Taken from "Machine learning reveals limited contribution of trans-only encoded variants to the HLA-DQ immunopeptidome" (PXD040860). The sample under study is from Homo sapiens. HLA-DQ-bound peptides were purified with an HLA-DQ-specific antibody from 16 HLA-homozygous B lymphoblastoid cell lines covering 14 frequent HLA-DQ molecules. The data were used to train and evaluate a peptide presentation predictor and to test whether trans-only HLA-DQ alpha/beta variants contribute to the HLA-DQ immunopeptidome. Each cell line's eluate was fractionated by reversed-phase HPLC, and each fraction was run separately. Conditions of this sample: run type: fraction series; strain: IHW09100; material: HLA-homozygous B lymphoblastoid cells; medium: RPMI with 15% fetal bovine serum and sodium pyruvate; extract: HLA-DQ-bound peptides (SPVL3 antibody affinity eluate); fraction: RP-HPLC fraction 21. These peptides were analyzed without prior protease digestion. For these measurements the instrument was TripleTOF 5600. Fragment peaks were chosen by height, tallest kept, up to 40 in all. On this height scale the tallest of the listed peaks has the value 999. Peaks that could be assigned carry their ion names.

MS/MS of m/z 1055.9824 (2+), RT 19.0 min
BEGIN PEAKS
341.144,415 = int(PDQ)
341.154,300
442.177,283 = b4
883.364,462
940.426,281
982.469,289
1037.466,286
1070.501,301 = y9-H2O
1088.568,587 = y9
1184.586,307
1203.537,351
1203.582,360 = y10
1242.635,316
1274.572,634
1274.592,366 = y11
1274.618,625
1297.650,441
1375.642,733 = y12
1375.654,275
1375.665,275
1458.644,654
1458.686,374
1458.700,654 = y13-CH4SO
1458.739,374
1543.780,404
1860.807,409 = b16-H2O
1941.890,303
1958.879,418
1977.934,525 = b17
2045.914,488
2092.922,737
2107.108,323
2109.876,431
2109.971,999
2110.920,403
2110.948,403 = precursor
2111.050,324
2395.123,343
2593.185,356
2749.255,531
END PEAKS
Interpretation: TPDQFM[Oxidation]TADETRNLQNVD - 90%
Molecular formula: C86H135N25O35S
Calculated monoisotopic mass: 2109.9273 Da
Cleavages seen: 6 of 17
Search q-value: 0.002
Observed mass: 2109.950 Da